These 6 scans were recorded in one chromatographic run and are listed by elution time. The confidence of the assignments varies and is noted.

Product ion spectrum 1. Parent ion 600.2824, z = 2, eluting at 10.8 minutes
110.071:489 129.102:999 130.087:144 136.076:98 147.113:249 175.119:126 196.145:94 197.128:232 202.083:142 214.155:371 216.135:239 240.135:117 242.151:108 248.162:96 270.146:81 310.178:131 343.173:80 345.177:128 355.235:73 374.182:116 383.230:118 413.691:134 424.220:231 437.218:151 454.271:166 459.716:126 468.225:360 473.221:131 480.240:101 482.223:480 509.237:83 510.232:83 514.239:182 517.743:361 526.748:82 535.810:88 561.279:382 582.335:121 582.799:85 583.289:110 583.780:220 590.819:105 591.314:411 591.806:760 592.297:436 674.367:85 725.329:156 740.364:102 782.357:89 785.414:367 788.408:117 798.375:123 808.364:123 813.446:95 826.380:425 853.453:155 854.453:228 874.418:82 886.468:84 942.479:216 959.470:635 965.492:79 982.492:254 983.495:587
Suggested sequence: RADGNPNTHAF (99%)
Molecular formula: C50H74N18O17
Bond coverage: 6 of 10
Organism: Cellulophaga lytica
Matched peaks: imm H (110.071); b9++ (482.223); b8 (826.380); b10++ (517.743); b5 (514.239); b7 (725.329); b8++ (413.691); b9-H2O++ (473.221); b8-H2O (808.364); y3 (374.182); y7-H2O (782.357); b10-NH3++ (509.237); b3 (343.173)

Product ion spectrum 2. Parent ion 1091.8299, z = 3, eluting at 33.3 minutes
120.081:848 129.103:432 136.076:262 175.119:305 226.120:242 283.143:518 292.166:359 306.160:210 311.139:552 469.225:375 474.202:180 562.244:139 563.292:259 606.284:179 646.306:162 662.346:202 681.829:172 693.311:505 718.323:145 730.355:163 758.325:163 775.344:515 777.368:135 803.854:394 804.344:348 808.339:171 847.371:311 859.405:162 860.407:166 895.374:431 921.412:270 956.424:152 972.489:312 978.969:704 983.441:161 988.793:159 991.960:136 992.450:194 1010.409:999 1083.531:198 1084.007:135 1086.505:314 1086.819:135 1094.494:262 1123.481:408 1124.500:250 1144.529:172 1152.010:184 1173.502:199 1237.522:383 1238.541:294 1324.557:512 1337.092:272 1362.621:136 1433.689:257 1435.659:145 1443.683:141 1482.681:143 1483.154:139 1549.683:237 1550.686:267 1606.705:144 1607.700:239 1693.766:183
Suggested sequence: FYYKGAELN(+0.98)GFAAFSGPQSNIDSDSHYMR (90%)
Molecular formula: C147H205N37O47S
Bond coverage: 23 of 28
Organism: Cellulophaga lytica
Matched peaks: y8 (1010.409); imm F (120.081); b2 (311.139); a2 (283.143); y13++ (775.344); y11 (1324.557); y5 (693.311); y7 (895.374); y9 (1123.481); y14++ (803.854); y10 (1237.522); y3 (469.225); internal-YK (292.166); b8 (972.489); y15++ (847.371); y1 (175.119); y13 13C (1550.686); imm Y (136.076); b13 (1433.689); internal-PQ (226.120); y14 13C (1607.700); y13 (1549.683); y2 (306.160); b3 (474.202); y4 (606.284); b10 (1144.529); b12++ (681.829); y6 (808.339); b7 13C (860.407); b6 (730.355); b11++ (646.306); b7 (859.405); y18-NH3++ (983.441); y17++ (956.424); y14 (1606.705); y9++ (562.244); b12 (1362.621)

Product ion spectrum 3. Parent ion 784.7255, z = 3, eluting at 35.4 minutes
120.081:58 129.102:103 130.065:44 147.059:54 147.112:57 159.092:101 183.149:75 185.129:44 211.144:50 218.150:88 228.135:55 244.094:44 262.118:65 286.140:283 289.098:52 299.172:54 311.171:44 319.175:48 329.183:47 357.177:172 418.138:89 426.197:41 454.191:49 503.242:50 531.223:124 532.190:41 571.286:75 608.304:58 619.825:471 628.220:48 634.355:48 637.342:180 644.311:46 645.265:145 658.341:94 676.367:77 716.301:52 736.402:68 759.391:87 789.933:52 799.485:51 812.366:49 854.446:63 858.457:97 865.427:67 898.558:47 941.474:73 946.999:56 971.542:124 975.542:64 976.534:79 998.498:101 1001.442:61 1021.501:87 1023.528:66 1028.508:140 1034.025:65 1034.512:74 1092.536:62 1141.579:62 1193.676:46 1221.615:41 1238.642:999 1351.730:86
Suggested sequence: GDLANC[+71.0371]ENLIPLYEKNFEAK (90%)
Organism: Cellulophaga lytica
Matched peaks: y10 (1238.642); y10++ (619.825); b3 (286.140); b4 (357.177); b6 (645.265); y8 (1028.508); internal-C[+71.0371]ENL (531.223); y1-H2O (129.102); y16++ (998.498); internal-NC[+71.0371]E (418.138); y2 (218.150); y11 (1351.730); y11++ (676.367); internal-IP-CO (183.149); y15++ (941.474); y6 (736.402); y17++ (1034.025); internal-NF (262.118); y14++ (854.446); y9 (1141.579); b9 (1001.442); imm F (120.081); y5 (608.304); y1 (147.112); internal-NL (228.135); internal-LAN (299.172); y13++ (789.933); internal-NC[+71.0371] (289.098); internal-IP (211.144); b5-NH3 (454.191); y3-H2O (329.183); internal-LA (185.129); internal-EN (244.094); y10-NH3 (1221.615)

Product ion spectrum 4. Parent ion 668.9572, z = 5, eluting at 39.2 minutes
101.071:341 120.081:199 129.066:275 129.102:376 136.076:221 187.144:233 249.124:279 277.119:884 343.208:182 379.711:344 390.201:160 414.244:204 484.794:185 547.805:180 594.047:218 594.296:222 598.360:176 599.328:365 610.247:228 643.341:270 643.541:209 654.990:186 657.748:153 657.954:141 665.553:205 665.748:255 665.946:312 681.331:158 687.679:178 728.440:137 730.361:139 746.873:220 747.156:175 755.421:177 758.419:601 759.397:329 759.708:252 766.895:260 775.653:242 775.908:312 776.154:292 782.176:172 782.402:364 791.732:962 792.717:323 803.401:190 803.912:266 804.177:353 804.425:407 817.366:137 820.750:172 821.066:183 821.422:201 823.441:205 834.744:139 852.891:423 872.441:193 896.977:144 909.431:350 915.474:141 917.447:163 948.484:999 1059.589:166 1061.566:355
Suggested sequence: unidentified

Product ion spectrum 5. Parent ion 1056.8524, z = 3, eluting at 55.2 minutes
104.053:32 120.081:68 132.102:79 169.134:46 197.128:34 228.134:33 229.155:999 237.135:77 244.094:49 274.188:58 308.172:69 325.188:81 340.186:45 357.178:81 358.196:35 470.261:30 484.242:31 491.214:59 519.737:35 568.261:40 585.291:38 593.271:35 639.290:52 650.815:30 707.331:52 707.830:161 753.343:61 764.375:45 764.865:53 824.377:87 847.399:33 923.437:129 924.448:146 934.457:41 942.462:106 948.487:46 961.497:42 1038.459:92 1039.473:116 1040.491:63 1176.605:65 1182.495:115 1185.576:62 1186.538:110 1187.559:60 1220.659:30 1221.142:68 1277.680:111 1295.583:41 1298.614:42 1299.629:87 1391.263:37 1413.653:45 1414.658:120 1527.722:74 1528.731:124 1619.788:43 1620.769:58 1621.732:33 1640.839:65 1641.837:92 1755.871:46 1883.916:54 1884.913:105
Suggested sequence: IVLFTMNEVEMQLPVQIGDYTDFYSSK picked at isotope +1 (80%)
Matched peaks: y10 (1182.495); y26++ (1527.722); imm F (120.081); b10 (1176.605); y13-NH3++ (753.343); y11-H2O++ (639.290); b8 (948.487); y14 (1619.788); y11 (1295.583); y7 (847.399); imm M (104.053); y4 (484.242)

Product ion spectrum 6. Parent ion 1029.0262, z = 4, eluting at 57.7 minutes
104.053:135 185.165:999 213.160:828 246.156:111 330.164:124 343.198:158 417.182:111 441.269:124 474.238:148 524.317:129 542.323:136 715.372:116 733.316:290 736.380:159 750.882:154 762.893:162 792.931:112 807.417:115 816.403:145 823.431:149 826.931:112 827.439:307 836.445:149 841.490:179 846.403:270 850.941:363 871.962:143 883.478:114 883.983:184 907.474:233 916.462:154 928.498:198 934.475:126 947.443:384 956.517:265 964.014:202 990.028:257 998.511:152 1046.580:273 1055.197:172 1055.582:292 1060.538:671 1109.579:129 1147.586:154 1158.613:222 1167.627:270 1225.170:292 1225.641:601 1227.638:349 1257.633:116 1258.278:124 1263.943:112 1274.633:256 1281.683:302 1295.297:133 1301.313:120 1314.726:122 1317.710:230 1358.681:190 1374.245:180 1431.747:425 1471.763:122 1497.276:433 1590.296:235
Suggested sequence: IVLDTMNFWMDNALDELLNVIKHIDVITINDEEAR (99%)
Molecular formula: C182H290N46O58S2
Bond coverage: 23 of 34
Organism: Cellulophaga lytica
Matched peaks: a2 (185.165); b2 (213.160); y9 (1060.538); y26++ (1497.276); y25++ (1431.747); y8 (947.443); y22++ (1281.683); y21++ (1225.170); y6 (733.316); y18++ (1046.580); y20++ (1167.627); y7 (846.403); y17++ (990.028); y11 (1274.633); y27++ (1590.296); y20-H2O++ (1158.613); y15++ 13C (883.983); y24++ (1374.245); y13++ (762.893); y29+++ (1147.586); b8-H2O (916.462); y26+++ (998.511); b5 (542.323); imm M (104.053); y28+++ (1109.579); b5-H2O (524.317); b8 (934.475); b4 (441.269); y15++ (883.478); y14++ (826.931); y2 (246.156)

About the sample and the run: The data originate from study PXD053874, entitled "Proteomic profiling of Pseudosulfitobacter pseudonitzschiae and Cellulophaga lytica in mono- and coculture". The study's record names Cellulophaga lytica and Pseudosulfitobacter pseudonitzschiae. Protein cleavage by trypsin. Instrument = Orbitrap Exploris 480; fragmentation = HCD.